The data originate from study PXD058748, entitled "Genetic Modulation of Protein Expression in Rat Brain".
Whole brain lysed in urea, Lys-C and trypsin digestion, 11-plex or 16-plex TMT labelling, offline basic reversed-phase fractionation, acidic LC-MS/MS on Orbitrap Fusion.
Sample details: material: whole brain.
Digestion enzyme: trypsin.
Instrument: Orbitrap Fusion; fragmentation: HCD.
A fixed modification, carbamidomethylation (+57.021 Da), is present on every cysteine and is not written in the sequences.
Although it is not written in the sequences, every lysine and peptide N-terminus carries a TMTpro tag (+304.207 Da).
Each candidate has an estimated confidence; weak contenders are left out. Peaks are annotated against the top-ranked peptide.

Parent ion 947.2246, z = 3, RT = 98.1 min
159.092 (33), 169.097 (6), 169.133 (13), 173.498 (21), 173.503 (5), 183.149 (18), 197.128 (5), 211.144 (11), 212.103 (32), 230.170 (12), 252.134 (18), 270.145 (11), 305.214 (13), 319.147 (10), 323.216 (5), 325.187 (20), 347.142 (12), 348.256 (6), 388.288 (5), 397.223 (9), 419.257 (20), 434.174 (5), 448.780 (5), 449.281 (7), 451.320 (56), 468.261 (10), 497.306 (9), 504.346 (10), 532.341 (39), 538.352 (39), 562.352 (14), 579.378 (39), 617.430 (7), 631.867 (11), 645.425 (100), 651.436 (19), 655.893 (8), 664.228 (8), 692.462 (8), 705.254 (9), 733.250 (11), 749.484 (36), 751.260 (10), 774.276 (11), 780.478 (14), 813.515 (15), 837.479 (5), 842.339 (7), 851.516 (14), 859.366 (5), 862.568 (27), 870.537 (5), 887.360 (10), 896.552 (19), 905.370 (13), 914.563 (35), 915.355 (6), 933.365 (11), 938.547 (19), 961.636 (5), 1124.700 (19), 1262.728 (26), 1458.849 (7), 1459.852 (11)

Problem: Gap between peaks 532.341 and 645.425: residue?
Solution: A residue mass of 113.084, that of leucine or isoleucine (L/I), matches the observed gap of 113.084.

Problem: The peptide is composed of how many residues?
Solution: Number of residues: 21.

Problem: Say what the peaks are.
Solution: 451.320: y1 +K; 538.352: y2 +S; 651.436: y3 +L; 780.478: y4 +E; 851.516: y5 +A; 938.547: y6 +S; 1262.728: y9 +PNL; 631.867: y9^2; 1458.849: y11 +PV; 419.257: b1 +N; 532.341: b2 +I; 645.425: b3 +L; 813.515: b5 +PA; 914.563: b6 +T; 1124.700: b8 +PI; 896.552: b6-H2O; 504.346: a2; 617.430: a3; 169.097: PA internal; 169.133: PV-CO internal; 183.149: LP-CO internal; 197.128: PV internal; 211.144: LP internal; 212.103: PN internal; 252.134: PAT-H2O internal; 270.145: PAT internal; 325.187: PNL internal; 397.223: PIW internal; 468.261: PIWA internal; 159.092: imm. W; 305.214: tag ion; 1459.852: y11+i

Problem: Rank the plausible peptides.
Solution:
* NILPATPIWAPVPNLSAELSK (confidence 99%)

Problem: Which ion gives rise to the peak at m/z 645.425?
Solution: The m/z 645.425 peak is b3, meaning the first 3 residues (NIL), charge 1+.

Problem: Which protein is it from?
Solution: SEC24 homolog B, COPII coat complex component (Sec24b, A0ABK0LR69), residues 548 to 568.

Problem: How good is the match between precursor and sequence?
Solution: The error is +0.5 ppm, given a calculated m/z of 947.2241.